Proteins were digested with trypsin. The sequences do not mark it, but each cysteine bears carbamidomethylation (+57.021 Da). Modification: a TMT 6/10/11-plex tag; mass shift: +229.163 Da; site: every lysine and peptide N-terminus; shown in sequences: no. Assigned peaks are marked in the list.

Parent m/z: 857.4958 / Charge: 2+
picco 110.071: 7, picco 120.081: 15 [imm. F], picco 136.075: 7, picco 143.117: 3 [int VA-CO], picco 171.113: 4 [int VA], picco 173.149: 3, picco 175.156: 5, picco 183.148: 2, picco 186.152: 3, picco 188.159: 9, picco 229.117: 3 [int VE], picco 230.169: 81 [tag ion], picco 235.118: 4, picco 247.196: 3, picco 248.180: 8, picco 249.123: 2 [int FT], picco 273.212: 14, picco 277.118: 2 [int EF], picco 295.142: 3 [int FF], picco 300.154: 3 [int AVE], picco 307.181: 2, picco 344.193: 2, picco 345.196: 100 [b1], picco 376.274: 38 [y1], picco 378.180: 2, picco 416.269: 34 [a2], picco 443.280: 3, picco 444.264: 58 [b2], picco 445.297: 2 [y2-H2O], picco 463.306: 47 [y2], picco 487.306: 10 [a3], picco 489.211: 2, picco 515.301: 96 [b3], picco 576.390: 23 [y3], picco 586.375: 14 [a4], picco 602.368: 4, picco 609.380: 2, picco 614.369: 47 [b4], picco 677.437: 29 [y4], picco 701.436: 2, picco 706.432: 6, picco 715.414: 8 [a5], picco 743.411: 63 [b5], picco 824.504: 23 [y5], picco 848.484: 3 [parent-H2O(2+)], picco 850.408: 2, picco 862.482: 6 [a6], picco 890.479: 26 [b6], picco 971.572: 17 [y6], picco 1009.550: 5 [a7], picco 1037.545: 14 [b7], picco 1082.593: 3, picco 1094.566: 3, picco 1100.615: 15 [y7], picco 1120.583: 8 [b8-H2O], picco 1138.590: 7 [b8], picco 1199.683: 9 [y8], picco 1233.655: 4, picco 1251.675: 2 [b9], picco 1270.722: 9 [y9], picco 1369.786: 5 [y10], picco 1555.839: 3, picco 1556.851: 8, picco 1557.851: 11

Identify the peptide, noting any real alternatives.
DVAVEFFTLSK
Assignment confidence: 0.99